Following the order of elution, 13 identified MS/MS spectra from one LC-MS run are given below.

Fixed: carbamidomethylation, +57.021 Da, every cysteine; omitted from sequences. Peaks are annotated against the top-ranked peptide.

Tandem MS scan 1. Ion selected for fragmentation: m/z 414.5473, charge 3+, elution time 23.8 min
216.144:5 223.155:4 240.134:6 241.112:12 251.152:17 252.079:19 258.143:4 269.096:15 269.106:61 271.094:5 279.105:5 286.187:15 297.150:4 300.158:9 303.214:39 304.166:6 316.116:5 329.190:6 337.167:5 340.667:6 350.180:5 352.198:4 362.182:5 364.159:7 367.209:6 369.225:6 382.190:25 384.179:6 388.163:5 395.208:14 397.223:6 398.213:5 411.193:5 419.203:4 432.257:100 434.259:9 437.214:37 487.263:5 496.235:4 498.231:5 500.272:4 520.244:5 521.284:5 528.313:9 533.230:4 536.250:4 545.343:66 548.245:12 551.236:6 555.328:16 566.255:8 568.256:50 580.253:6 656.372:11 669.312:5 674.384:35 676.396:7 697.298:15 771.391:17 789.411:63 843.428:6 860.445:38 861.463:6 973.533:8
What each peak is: int. HL-28 (223.16), int. EK-18 (240.13), a2 (241.11), int. HL (251.15), int. EK (258.14), b2 (269.11), y2-17 (286.19), int. LAD (300.16), y2 (303.21), int. ADE (316.12), b3 (382.19), y6^2 (395.21), y3 (432.26), int. HLAD (437.21), int. ELEK (500.27), y4-17 (528.31), y4 (545.34), b5 (568.26), y5-18 (656.37), y5 (674.38), b6 (697.30), y6-18 (771.39), y6 (789.41), y7-17 (843.43), y7 (860.45), y8 (973.53)
Match: MHLADELEKR (confidence 99%)
PTMs: none | Formula: C52H88N16O17S | Error: -2.7 ppm | Share of listed intensity explained: 73%

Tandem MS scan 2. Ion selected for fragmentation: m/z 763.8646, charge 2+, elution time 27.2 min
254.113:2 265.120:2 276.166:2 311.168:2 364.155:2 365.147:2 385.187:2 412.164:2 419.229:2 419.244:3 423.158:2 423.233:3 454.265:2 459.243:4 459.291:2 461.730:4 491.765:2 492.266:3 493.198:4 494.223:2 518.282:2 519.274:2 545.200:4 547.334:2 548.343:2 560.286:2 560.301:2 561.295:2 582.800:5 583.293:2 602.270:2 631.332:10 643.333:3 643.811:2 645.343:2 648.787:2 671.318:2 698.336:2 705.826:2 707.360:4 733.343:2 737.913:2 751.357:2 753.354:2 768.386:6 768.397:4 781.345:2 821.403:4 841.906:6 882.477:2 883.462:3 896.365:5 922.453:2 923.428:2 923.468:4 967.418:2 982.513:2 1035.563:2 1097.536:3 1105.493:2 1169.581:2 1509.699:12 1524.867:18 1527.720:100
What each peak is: y2 (276.17), b4-18 (412.16), y3 (423.23), y8^2 (491.77), b5 (545.20), y4 (560.30), y5 (631.33), y6-17 (751.36), y6 (768.39), b9 (967.42), y8 (982.51), y9 (1097.54)
Match: WGDADTLHAHFTR (confidence 90%)
PTMs: none | Formula: C68H95N21O20 | Error: +5.5 ppm | Share of listed intensity explained: 13%
Looks chimeric with: AYEEITNCKPFR (2+), giving y4 (547.33), y5 (707.36), y6 (821.40), y7 (922.45)

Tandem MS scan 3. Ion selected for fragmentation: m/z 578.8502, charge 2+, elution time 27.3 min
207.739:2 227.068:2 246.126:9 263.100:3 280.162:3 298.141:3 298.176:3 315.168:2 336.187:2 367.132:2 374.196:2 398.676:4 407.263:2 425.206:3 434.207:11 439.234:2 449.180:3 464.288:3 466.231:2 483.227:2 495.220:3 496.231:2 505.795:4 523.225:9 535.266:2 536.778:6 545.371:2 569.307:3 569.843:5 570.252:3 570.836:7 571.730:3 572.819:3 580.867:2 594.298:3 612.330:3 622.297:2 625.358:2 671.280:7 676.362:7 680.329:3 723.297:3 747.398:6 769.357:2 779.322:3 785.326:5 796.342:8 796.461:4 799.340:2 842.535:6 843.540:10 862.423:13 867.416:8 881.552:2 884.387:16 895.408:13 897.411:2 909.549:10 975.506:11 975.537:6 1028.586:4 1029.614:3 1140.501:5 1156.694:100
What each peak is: b3-17 (298.14), b3 (315.17), b5-17 (496.23), b10^2 (505.80), y5 (545.37), precursor-18^2 (569.84), b6 (612.33), b8 (796.46), y8 (842.54), a9 (881.55), b9 (909.55), y10 (1028.59), precursor (1156.69)
Match: KGEPTVLAITK (confidence 90%)
PTMs: none | Formula: C52H93N13O16 | Error: -0.4 ppm | Share of listed intensity explained: 38%

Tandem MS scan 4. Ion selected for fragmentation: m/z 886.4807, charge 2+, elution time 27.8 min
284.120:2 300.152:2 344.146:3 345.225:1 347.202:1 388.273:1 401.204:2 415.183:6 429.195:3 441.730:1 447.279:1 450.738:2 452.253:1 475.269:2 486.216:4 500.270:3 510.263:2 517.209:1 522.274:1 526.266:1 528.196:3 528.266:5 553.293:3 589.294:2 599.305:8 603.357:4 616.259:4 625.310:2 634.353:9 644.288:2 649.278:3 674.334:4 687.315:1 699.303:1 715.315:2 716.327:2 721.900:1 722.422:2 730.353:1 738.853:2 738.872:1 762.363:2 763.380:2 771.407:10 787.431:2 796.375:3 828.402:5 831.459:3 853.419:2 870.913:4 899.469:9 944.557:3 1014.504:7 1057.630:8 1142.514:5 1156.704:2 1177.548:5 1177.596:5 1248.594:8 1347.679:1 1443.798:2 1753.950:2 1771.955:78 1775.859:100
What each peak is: y3 (347.20), y4 (475.27), y5 (603.36), b6 (616.26), b7 (715.32), y13^2 (722.42), b8 (828.40), y7 (831.46), y8 (944.56), y9 (1057.63), y10 (1156.70), y13 (1443.80), precursor (1771.96)
Match: AQETGEVIIIDKQTAR (confidence 90%)
PTMs: none | Formula: C75H130N22O27 | Error: -0.4 ppm | Share of listed intensity explained: 31%

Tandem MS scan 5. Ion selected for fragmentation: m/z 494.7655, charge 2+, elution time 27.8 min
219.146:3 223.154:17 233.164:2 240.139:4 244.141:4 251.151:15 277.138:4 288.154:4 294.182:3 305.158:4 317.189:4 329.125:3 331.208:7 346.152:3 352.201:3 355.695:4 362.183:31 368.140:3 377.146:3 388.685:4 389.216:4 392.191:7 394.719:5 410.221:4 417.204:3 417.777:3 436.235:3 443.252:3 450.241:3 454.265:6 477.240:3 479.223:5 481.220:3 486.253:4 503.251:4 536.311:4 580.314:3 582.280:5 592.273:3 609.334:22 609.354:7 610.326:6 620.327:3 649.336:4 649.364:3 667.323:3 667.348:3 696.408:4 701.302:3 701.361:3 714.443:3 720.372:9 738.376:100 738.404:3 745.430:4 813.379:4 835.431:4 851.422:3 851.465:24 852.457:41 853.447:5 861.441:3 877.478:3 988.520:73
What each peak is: a2 (223.15), b2 (251.15), int. LSS (288.15), y2-17 (305.16), a3 (352.20), b3-18 (362.18), y3-17 (392.19), int. LELS (443.25), y4-17 (479.22), precursor-17^2 (486.25), b5 (580.31), y5 (609.33), b6-18 (649.34), b6 (667.35), y6-18 (720.37), y6 (738.38), y7 (851.47), precursor (988.52)
Match: HLELSSFR (confidence 99%)
PTMs: none | Formula: C44H69N13O13 | Error: +2.7 ppm | Share of listed intensity explained: 62%

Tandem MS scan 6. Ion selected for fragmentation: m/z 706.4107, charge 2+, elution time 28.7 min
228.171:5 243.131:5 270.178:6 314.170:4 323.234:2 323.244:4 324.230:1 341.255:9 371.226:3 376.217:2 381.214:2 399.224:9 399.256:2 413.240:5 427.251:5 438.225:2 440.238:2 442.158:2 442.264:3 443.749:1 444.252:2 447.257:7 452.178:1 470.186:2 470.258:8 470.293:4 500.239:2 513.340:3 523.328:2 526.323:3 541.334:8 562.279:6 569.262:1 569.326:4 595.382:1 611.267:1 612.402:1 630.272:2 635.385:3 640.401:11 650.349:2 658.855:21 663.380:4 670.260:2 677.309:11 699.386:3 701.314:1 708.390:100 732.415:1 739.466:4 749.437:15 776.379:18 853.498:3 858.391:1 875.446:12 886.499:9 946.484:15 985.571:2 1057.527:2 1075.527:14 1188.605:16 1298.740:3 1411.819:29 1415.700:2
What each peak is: b2 (243.13), b3 (314.17), a4 (399.26), b4 (427.25), y4 (440.24), y8^2 (443.75), b5 (526.32), a6 (635.39), b6 (663.38), y7-17 (732.42), y7 (749.44), y8 (886.50), y9 (985.57), y12 (1298.74), precursor (1411.82)
Match: LEAIVHPLVGAHR (confidence 90%)
PTMs: none | Formula: C64H106N20O16 | Error: -1.9 ppm | Share of listed intensity explained: 20%

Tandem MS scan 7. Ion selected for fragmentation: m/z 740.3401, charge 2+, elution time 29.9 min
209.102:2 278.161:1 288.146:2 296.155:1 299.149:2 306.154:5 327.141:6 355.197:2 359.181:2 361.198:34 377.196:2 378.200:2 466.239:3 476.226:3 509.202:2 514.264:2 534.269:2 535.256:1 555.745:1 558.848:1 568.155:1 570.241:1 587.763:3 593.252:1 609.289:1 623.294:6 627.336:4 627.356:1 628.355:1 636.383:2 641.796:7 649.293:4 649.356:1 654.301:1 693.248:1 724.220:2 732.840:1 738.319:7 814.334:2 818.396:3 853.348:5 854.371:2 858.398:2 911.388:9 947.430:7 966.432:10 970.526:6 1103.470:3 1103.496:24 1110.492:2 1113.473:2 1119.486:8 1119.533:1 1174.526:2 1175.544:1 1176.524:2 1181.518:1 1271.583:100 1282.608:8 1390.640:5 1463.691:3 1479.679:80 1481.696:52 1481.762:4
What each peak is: b2 (209.10), a3 (278.16), b3-18 (288.15), b3 (306.15), b4-18 (359.18), y2 (361.20), b4 (377.20), y3 (476.23), int. PAHLD (534.27), y9^2 (587.76), y4 (623.29), b6 (627.34), int. PAHLDD (649.29), y5 (738.32), y6 (853.35), y7 (966.43), y8 (1103.50), b10 (1119.49), y9 (1174.53), y10 (1271.58), y11-18 (1390.64), precursor (1479.68)
Match: AHPAHLDDFDWR (confidence 99%)
PTMs: none | Formula: C67H90N20O19 | Error: -2.3 ppm | Share of listed intensity explained: 66%

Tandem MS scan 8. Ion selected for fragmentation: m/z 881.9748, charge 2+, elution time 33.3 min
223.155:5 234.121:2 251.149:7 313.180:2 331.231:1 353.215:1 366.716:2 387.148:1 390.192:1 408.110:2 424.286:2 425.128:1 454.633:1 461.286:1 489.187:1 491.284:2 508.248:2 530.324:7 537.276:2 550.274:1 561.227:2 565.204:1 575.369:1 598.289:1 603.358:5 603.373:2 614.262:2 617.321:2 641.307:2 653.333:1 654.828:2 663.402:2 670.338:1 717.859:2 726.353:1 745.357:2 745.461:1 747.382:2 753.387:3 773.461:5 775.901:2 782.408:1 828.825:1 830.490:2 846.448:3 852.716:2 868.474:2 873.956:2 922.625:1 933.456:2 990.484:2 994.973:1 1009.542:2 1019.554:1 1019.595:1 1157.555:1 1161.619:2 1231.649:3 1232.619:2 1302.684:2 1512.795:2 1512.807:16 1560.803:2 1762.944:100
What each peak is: a2 (223.16), b2 (251.15), y3 (331.23), int. PIAA (353.22), b4 (461.29), y6 (530.32), a6 (575.37), b6 (603.36), b14^2 (617.32), b8 (773.46), b9 (830.49), y11 (933.46), y12 (990.48), y15 (1231.65), y16 (1302.68), y18 (1512.81), precursor (1762.94)
Match: HLPIAAGLGGGSSDAGAALK (confidence 90%)
PTMs: none | Formula: C76H127N23O25 | Error: -1.3 ppm | Share of listed intensity explained: 68%

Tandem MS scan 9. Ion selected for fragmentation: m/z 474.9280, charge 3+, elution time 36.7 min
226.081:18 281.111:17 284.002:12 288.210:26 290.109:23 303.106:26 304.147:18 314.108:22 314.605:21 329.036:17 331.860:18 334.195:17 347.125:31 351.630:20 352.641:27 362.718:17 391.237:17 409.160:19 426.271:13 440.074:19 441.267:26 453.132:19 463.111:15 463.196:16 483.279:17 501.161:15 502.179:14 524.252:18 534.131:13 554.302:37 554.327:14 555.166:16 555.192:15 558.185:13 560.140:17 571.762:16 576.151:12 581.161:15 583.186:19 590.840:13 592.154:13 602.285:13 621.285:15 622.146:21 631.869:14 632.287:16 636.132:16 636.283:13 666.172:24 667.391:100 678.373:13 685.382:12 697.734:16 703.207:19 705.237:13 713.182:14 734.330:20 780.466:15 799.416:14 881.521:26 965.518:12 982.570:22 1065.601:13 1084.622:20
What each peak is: b3-17 (226.08), y5^2 (334.20), y7^2 (441.27), y8-17^2 (483.28), b6-18 (524.25), y4 (554.30), y10^2 (590.84), y5 (667.39), y6 (780.47), y7 (881.52), y8 (982.57), y9-18 (1065.60)
Match: GANPTTTLLEHLR (confidence 99%)
PTMs: none | Formula: C61H103N19O20 | Error: -0.4 ppm | Share of listed intensity explained: 27%

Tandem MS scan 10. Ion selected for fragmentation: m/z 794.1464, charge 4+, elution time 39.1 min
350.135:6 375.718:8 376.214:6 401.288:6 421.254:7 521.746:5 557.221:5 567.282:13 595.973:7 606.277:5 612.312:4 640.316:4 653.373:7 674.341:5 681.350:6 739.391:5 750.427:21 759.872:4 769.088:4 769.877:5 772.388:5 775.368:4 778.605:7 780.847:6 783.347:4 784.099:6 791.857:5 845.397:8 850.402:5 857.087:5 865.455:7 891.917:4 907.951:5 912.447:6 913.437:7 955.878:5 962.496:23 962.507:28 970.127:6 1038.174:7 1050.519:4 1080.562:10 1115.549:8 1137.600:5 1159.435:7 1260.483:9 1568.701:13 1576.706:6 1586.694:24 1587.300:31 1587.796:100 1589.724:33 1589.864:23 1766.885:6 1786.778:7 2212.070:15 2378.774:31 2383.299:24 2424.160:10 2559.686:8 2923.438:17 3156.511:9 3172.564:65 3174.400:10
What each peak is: int. GEY (350.14), y6^2 (375.72), y3 (401.29), b4 (421.25), y10^2 (567.28), y5 (653.37), y12^2 (681.35), y6 (750.43), b14-18^2 (759.87), b8 (845.40), b15^2 (850.40), y7 (865.46), y16^2 (912.45), y8 (962.51), y10-18 (1115.55), precursor^2 (1587.30), precursor^2 13C (1587.80), y15 (1766.89), b20 (2212.07), b22 (2424.16), y26 (2923.44)
Match: HIAVHDGDYITKGEYIIDGNPDPHDILR (confidence 90%)
PTMs: none | Formula: C141H213N39O45 | Error: -0.4 ppm | Share of listed intensity explained: 42%

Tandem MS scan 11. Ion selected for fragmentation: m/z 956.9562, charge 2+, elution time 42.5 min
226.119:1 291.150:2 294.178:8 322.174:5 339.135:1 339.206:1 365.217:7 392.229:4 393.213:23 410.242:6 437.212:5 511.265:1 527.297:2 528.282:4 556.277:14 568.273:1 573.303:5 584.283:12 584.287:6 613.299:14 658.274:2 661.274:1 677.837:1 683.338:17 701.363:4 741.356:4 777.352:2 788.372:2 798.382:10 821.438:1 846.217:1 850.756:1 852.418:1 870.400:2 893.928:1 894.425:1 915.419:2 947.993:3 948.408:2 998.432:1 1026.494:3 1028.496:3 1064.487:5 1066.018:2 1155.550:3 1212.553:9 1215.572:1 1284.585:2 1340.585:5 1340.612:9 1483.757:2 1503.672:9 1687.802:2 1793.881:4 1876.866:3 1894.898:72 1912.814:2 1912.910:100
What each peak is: b2 (226.12), b3-17 (322.17), b3 (339.21), b4-18 (392.23), b4-17 (393.21), b4 (410.24), y3 (437.21), b5-17 (556.28), b5 (573.30), y4 (584.28), b6-17 (613.30), y5 (683.34), b7 (701.36), b8-17 (741.36), y6 (798.38), b9-17 (870.40), y8 (1026.49), y9 (1155.55), y10 (1212.55), y12 (1340.61), y13 (1503.67), y15 (1687.80), precursor (1912.91)
Match: QPLAYGAGEEVDVFFDR (confidence 99%)
PTMs: none | Formula: C87H125N21O28 | Error: -1.3 ppm | Share of listed intensity explained: 63%

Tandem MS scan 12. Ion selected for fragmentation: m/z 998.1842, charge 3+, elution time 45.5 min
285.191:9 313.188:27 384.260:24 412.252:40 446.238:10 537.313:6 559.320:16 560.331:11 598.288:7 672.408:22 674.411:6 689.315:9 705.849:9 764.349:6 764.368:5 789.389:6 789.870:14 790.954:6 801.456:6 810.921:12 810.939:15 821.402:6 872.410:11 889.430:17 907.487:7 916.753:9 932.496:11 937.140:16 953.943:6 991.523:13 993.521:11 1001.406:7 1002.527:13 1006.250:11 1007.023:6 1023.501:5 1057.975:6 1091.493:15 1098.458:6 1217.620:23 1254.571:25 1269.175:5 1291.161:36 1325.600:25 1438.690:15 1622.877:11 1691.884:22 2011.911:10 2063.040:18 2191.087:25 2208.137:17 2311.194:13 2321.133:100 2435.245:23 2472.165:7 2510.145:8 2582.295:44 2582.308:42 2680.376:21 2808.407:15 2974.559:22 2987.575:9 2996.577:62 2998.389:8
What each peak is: a4 (285.19), b4 (313.19), a5 (384.26), b5 (412.25), y5 (537.31), b6 (559.32), b7 (672.41), b8 (801.46), y15^2 (810.92), y19-17^2 (1023.50), y22^2 (1217.62), y23^2 (1291.16), y16 (1691.88), y19 (2063.04), y21 (2321.13), y24 (2680.38), y26 (2808.41)
Match: ALGAVFIEELEEAPDDRPVVFSAHGVPK (confidence 90%)
PTMs: none | Formula: C136H210N34O42 | Error: -1.1 ppm | Share of listed intensity explained: 38%

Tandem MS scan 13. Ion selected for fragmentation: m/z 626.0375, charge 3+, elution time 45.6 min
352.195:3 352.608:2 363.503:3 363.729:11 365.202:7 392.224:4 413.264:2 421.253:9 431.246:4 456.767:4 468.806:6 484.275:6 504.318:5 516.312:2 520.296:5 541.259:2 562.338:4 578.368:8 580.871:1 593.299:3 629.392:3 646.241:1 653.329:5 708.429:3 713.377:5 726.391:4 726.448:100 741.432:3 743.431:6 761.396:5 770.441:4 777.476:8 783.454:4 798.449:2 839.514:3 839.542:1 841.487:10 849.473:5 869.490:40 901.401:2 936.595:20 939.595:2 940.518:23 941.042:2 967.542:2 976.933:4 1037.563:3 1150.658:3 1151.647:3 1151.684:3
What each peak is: b3 (352.20), y6^2 (363.73), y8^2 (468.81), y9^2 (504.32), y4 (516.31), b5 (578.37), y5 (629.39), y6-18 (708.43), y6 (726.45), b6 (741.43), b7 (798.45), y7 (839.54), a8 (841.49), b8 (869.49), y8 (936.60), b9 (940.52), b10 (1037.56), b11 (1150.66)
Match: LTHILYGAAPIPLDLLR (confidence 99%)
PTMs: none | Formula: C89H146N22O22 | Error: -4.0 ppm | Share of listed intensity explained: 67%

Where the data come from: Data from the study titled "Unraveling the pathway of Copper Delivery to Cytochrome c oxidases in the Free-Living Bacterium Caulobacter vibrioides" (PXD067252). The material is from Caulobacter vibrioides NA1000. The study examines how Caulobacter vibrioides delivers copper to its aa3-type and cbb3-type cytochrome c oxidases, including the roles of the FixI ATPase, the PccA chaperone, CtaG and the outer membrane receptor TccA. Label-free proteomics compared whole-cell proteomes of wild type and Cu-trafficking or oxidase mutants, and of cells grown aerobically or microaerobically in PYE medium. Experimental condition: strain: NA1000; material: whole cells. enzyme=trypsin. The instrument in this experiment was timsTOF Pro.